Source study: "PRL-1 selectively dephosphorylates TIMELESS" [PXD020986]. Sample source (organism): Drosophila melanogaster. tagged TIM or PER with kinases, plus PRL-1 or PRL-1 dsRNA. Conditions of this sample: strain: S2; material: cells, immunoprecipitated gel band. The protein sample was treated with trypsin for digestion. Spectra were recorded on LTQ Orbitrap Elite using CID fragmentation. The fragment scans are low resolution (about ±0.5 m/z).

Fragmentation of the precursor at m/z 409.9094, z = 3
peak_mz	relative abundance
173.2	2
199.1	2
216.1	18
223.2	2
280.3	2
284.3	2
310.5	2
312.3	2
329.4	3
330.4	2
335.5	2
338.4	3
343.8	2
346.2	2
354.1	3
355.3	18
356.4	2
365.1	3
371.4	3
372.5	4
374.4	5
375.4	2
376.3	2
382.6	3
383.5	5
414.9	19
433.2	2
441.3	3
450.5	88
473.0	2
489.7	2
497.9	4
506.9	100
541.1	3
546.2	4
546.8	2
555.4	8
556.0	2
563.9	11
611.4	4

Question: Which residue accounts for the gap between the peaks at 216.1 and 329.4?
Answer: The gap is 113.3, which matches leucine or isoleucine (L/I), residue mass 113.1.

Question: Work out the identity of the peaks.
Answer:
| m/z | ion |
|---|---|
| 371.4 | y6^2+ |
| 414.9 | y7^2+ +S |
| 450.5 | y8^2+ +A |
| 506.9 | y9^2+ +L |
| 563.9 | y10^2+ +N |
| 216.1 | b2 +TN |
| 329.4 | b3 +L |

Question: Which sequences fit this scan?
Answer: {"TNLASISLRPR": "99%"}